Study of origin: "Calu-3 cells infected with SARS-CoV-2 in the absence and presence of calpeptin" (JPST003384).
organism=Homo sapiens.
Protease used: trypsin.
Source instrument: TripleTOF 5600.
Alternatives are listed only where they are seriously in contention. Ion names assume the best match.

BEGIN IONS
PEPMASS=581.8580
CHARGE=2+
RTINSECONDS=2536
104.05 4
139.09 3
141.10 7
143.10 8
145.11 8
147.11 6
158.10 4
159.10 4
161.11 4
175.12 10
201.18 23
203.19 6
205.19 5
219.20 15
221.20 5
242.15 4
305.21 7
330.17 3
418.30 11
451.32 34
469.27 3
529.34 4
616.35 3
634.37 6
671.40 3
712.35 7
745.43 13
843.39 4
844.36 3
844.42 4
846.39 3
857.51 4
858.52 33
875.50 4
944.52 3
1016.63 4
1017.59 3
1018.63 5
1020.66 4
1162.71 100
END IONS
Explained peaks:
* 175.12 = y(1)+
* 305.21 = tag ion
* 418.30 = b(1)+
* 529.34 = y(4)+
* 634.37 = b(3)+
* 745.43 = y(6)+
* 857.51 = b(5)-H2O+
* 875.50 = b(5)+
* 1162.71 = prec+
Leading candidate: (itraq8)-LSELQLR
Conf.: fairly high, 90%
Other possibilities: nothing close
Elemental formula: C44[13C]7H91N14[15N]O15
Calculated mass: 1161.7024 Da
Error: -0.8 ppm
Share of listed intensity explained: 41%
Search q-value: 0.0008
Measured neutral mass: 1161.701 Da
Residues the ladder does not order: S2-E3, L4-Q5